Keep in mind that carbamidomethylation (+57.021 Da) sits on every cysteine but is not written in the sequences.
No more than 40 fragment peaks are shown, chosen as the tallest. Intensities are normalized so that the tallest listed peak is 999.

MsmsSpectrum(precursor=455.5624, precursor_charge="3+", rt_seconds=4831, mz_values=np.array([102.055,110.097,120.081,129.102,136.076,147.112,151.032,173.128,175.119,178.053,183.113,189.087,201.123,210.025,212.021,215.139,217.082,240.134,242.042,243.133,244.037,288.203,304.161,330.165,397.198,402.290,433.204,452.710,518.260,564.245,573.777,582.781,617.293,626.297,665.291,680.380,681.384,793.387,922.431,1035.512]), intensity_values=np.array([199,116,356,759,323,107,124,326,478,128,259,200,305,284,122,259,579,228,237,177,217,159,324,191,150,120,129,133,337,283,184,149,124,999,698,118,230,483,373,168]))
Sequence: ISELEKTMEER
Probability correct: 99%
PTMs: none | Explained intensity: 67% | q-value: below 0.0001
Annotated peaks: 175.119 (y1 +R), 304.161 (y2 +E), 433.204 (y3 +E), 564.245 (y4 +M), 665.291 (y5 +T), 793.387 (y6 +K), 397.198 (y6++), 922.431 (y7 +E), 1035.512 (y8 +L), 518.260 (y8++), 582.781 (y9++ +E), 626.297 (y10++ +S), 201.123 (b2 +IS), 330.165 (b3 +E), 452.710 (y7-H2O++), 573.777 (y9-H2O++), 617.293 (y10-H2O++), 183.113 (b2-H2O), 173.128 (a2), 189.087 (int. SE-CO), 215.139 (int. EL-CO), 217.082 (int. SE), 243.133 (int. EL), 102.055 (imm. E)

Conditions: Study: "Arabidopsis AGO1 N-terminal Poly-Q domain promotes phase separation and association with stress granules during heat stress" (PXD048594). The sample derives from Arabidopsis thaliana. Digest: trypsin. Data were collected on Q Exactive Plus.